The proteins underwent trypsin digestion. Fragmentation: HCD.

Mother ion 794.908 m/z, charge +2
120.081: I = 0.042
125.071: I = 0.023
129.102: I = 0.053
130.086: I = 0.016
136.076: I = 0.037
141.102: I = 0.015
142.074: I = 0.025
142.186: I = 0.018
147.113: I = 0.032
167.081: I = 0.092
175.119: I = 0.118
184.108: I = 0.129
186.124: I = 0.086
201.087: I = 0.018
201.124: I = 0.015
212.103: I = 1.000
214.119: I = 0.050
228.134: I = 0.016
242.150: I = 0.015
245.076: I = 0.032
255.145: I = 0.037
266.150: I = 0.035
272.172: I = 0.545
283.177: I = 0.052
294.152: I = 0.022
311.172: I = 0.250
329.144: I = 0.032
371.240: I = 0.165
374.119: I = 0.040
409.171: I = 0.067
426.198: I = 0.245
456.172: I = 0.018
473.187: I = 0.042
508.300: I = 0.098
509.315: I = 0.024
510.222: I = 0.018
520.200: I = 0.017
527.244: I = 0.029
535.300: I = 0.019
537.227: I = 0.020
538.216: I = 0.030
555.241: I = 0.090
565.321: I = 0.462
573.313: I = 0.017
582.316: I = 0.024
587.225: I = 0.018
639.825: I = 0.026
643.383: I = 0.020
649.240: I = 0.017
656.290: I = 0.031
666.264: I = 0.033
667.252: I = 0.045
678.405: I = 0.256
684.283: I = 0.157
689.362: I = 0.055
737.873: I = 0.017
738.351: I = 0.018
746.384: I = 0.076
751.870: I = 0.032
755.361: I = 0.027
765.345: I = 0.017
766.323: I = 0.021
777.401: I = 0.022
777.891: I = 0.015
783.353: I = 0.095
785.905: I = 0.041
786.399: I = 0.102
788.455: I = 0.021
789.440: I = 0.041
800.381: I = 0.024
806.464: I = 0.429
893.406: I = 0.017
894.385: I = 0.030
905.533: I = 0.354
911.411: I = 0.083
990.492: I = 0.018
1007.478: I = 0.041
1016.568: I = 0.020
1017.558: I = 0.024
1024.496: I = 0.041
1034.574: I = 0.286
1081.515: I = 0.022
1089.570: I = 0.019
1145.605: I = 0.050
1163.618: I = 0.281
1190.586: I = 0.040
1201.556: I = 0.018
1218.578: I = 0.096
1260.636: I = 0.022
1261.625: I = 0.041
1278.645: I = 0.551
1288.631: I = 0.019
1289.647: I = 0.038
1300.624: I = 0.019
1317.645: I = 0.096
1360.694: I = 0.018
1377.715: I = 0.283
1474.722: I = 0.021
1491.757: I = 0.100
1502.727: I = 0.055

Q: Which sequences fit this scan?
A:
1) PNVDEEVQIGHVPR, probability 99%

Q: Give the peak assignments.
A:
y1: 175.119
a2: 184.108
int(NV-CO): 186.124
b2: 212.103
int(NV): 214.119
int(VQ): 228.134
int(QI): 242.150
int(DE): 245.076
y2-NH3: 255.145
y2: 272.172
a3: 283.177
b3: 311.172
int(NVD): 329.144
y3: 371.240
int(DEE): 374.119
b4-NH3: 409.171
b4: 426.198
int(VDEE): 473.187
y4: 508.300
a5: 527.244
b5-H2O: 537.227
b5-NH3: 538.216
b5: 555.241
y5: 565.321
y10-H2O++: 573.313
y10++: 582.316
y11++: 639.825
a6: 656.290
b6-NH3: 667.252
y6: 678.405
b6: 684.283
y12++: 689.362
y13-NH3++: 737.873
y13++: 746.384
a7: 755.361
b7-H2O: 765.345
b7-NH3: 766.323
b7: 783.353
prec-H2O++: 785.905
prec-NH3++: 786.399
y7-NH3: 789.440
y7: 806.464
b8-H2O: 893.406
b8-NH3: 894.385
y8: 905.533
b8: 911.411
b9-NH3: 1007.478
y9-H2O: 1016.568
b9: 1024.496
y9: 1034.574
b10: 1081.515
y10-H2O: 1145.605
y10: 1163.618
a11: 1190.586
b11-NH3: 1201.556
b11: 1218.578
y11-H2O: 1260.636
y11-NH3: 1261.625
y11: 1278.645
a12: 1289.647
b12-NH3: 1300.624
b12: 1317.645
y12-NH3: 1360.694
y12: 1377.715
y13-NH3: 1474.722
y13: 1491.757

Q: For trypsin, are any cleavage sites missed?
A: None.